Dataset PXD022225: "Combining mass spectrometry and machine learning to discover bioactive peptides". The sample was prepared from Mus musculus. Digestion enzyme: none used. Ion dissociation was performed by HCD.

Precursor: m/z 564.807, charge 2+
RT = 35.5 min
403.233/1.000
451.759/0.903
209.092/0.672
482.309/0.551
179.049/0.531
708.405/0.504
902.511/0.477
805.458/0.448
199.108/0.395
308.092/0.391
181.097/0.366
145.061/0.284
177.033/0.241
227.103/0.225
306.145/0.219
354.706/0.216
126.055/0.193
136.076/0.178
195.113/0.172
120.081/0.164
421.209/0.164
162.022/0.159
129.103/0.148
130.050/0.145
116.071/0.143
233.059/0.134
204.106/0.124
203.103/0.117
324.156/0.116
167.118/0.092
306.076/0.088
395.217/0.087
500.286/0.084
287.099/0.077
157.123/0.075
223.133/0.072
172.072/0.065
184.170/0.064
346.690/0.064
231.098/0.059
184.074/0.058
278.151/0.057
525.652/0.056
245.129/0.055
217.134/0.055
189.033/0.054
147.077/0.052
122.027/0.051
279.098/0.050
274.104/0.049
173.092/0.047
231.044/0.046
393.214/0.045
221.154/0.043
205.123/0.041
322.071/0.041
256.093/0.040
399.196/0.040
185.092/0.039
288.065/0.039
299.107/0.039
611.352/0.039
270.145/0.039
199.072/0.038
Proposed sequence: EPPPPEPPRI
Assignment confidence: 0.99
Mods: none; Monoisotopic mass: 1127.5975 Da; Matched intensity: 56%; Bonds covered: 6 of 9; Protein match: CD99 antigen-like protein 2 (Cd99l2, Q8BIF0); Neutral mass: 1127.599 Da
Fragment assignments: 482.309: y4 | 611.352: y5 | 708.405: y6 | 354.706: y6 2+ | 805.458: y7 | 403.233: y7 2+ | 902.511: y8 | 451.759: y8 2+ | 500.286: y9 2+ | 227.103: b2 | 324.156: b3 | 421.209: b4 | 209.092: b2-H2O | 306.145: b3-H2O | 199.108: a2 | 393.214: a4 | 167.118: internal PP-CO | 195.113: internal PP